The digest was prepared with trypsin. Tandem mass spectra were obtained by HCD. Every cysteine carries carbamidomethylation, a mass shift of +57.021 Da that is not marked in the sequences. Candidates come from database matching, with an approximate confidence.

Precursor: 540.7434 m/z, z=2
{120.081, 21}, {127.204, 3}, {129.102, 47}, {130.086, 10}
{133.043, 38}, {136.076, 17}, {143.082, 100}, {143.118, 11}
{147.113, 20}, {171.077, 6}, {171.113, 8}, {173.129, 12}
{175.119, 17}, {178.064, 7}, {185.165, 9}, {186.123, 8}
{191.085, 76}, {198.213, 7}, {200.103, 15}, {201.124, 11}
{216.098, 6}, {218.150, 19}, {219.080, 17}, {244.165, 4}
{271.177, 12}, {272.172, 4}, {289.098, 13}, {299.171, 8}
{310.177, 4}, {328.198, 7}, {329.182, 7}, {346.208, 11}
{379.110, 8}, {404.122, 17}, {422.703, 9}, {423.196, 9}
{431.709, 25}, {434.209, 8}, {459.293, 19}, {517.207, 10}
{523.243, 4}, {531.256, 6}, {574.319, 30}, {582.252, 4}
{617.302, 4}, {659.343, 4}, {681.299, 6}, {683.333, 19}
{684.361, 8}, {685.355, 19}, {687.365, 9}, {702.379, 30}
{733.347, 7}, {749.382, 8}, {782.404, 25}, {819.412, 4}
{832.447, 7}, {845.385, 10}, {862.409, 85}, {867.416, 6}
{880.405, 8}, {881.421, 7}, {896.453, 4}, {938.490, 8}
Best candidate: SMCQDLQAK, 0.99
PTMs: only the fixed ones; Chemical formula: C42H73N13O16S2; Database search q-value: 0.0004; Observed mass: 1079.472 Da; Order not shown by the fragments: S1-M2
Labelled peaks: y_1-H2O 129.102; y_1-NH3 130.086; immonium C(cam) 133.043; y_1 147.113; a_2 191.085; int. QA 200.103; y_2-NH3 201.124; y_2 218.150; b_2 219.080; int. CQ 289.098; y_3-H2O 328.198; y_3-NH3 329.182; y_3 346.208; b_3 379.110; int. CQD 404.122; y_7-H2O++ 422.703; y_7-NH3++ 423.196; y_7++ 431.709; y_4 459.293; int. CQDL 517.207; y_5 574.319; y_6-NH3 685.355; y_6 702.379; y_7-NH3 845.385; y_7 862.409